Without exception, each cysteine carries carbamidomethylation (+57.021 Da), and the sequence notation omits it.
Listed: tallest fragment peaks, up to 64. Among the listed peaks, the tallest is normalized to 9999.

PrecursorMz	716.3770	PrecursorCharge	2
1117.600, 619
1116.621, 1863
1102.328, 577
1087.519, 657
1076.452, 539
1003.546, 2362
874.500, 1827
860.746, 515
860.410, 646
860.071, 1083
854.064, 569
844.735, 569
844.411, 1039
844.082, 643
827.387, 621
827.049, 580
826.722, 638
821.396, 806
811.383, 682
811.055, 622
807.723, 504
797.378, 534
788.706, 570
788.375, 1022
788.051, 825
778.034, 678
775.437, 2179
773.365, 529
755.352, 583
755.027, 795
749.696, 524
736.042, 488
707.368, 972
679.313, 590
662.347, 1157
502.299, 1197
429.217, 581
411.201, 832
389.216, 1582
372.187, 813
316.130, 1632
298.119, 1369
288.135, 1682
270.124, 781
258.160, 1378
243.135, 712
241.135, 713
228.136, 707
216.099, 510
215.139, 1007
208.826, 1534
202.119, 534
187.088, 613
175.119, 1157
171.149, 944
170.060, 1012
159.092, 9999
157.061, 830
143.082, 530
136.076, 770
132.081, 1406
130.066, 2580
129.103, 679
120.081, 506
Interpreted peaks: y1 +R = 175.119, y5 = 662.347, y6 +L = 775.437, y7 +V = 874.500, y8 +E = 1003.546, y9 +L = 1116.621, b2 +EW = 316.130, b3 +L = 429.217, b2-H2O = 298.119, b3-H2O = 411.201, a2 = 288.135, precursor-H2O(2+) = 707.368, int. LE-CO = 215.139, int. LE = 243.135, immonium W = 159.092
Best match: EWLEVLEETKR
Confidence in the match: 99%
Modifications: none
Molecular formula: C64H102N16O21
Error: -0.8 ppm
Backbone bonds with an ion: 6 of 10
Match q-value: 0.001
Protein match: Exocyst complex component 8 (Exoc8, Q6PGF7)
Organism: Mus musculus
Precursor neutral mass: 1430.739 Da

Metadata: Taxon: Mus musculus. Proteins were digested with trypsin. Recorded with HCD fragmentation (instrument: Q Exactive).